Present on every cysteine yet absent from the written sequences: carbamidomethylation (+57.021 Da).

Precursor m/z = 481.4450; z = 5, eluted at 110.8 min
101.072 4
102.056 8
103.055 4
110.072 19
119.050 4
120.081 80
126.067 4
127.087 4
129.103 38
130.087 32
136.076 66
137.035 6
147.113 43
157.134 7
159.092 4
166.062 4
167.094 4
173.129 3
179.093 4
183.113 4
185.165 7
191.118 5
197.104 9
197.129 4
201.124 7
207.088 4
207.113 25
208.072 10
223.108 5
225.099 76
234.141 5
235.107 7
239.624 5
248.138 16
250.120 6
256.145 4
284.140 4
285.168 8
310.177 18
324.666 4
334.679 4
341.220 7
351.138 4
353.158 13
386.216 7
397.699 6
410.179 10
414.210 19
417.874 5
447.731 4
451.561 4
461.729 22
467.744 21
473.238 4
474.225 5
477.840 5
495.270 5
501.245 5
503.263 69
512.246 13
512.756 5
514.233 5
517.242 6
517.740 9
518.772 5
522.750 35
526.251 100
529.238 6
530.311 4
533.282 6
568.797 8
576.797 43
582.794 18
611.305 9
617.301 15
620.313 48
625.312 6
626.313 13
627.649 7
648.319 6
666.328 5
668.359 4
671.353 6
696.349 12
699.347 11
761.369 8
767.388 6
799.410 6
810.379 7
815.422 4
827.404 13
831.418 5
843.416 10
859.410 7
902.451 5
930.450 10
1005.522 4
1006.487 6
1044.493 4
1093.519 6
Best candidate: SHQGLDRQELSFAARSFYYK [almost certain, 99%]
Calculated mass: 2402.1767 Da; Mass error: +4.9 ppm; Matched intensity: 70%; Taxon: Homo sapiens; Neutral mass: 2402.189 Da; Residues the ladder does not order: S1-H2, D6-R7, A14-S16
Assignments: 526.251 = b9++, 120.081 = immonium F, 225.099 = b2, 503.263 = y8++, 136.076 = immonium Y, 620.313 = y4, 147.113 = y1, 576.797 = y9++, 129.103 = y1-H2O, 130.087 = y1-NH3, 207.113 = int. SF-CO, 461.729 = b8++, 467.744 = y7++, 414.210 = int. RQE, 110.072 = immonium H, 582.794 = b10++, 310.177 = y2, 617.301 = b11-H2O++, 353.158 = b3, 626.313 = b11++, 410.179 = b4, 517.740 = b9-NH3++, 197.104 = a2, 611.305 = y10-H2O++, 285.168 = int. RQ, 102.056 = immonium E, 201.124 = int. LS, 235.107 = int. SF, 386.216 = int. AARS, 627.649 = y15+++, 529.238 = int. DRQE, 517.242 = b9-H2O++, 397.699 = b7++, 417.874 = b11+++, 477.840 = prec-H2O^5, 183.113 = int. LS-H2O, 207.088 = b2-H2O, 473.238 = y3, 1005.522 = y8, 101.072 = immonium Q, 173.129 = int. LS-CO

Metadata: The sample was sourced from Homo sapiens. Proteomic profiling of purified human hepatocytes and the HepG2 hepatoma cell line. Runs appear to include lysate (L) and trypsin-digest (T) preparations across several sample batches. Conditions of this sample: method: Q Exactive, LC-MS/MS. Proteins were proteolysed with trypsin. Fragmented by HCD.